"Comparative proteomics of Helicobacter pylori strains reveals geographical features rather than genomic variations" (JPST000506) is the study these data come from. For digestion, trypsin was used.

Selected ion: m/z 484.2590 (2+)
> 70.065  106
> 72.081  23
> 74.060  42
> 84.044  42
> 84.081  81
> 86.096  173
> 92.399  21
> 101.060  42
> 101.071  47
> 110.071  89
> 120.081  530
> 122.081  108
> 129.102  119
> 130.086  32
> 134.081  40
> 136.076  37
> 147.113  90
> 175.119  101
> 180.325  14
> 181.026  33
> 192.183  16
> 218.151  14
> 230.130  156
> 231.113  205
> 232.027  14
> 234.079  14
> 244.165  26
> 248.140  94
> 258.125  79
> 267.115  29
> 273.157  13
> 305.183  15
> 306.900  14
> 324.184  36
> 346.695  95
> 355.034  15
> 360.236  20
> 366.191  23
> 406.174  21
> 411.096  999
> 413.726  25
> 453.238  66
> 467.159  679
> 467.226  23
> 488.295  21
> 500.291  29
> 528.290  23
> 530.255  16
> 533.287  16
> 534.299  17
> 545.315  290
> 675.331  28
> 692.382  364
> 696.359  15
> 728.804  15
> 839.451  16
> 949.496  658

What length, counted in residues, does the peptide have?
Length: 7 residues.

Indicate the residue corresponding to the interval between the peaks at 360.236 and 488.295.
A gap of 128.059 fits glutamine (Q), residue mass 128.059.

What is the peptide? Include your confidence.
QFFGQK[Carbamidomethyl]R
Match confidence: 90%

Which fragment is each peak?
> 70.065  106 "none"
> 72.081  23 "none"
> 74.060  42 "none"
> 84.044  42 "imm(Q-NH3)"
> 84.081  81 "none"
> 86.096  173 "none"
> 92.399  21 "none"
> 101.060  42 "none"
> 101.071  47 "a1"
> 110.071  89 "none"
> 120.081  530 "imm(F)"
> 122.081  108 "none"
> 129.102  119 "none"
> 130.086  32 "none"
> 134.081  40 "none"
> 136.076  37 "none"
> 147.113  90 "none"
> 175.119  101 "y1"
> 180.325  14 "none"
> 181.026  33 "none"
> 192.183  16 "none"
> 218.151  14 "none"
> 230.130  156 "none"
> 231.113  205 "none"
> 232.027  14 "none"
> 234.079  14 "none"
> 244.165  26 "none"
> 248.140  94 "a2"
> 258.125  79 "b2-H2O"
> 267.115  29 "none"
> 273.157  13 "none"
> 305.183  15 "none"
> 306.900  14 "none"
> 324.184  36 "none"
> 346.695  95 "y5^2"
> 355.034  15 "none"
> 360.236  20 "y2"
> 366.191  23 "none"
> 406.174  21 "b3-NH3"
> 411.096  999 "none"
> 413.726  25 "none"
> 453.238  66 "none"
> 467.159  679 "none"
> 467.226  23 "none"
> 488.295  21 "y3"
> 500.291  29 "none"
> 528.290  23 "y4-NH3"
> 530.255  16 "none"
> 533.287  16 "none"
> 534.299  17 "none"
> 545.315  290 "y4"
> 675.331  28 "none"
> 692.382  364 "y5"
> 696.359  15 "none"
> 728.804  15 "none"
> 839.451  16 "y6"
> 949.496  658 "none"

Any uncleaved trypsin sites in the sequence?
Missed sites: 0.

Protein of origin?
BabA (babA, A0A0A8TVY3, Helicobacter pylori), residues 584 to 590 (other genes whose proteins hold it: 99).

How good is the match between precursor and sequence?
That is an error of -0.1 ppm, since the calculated m/z is 484.2591.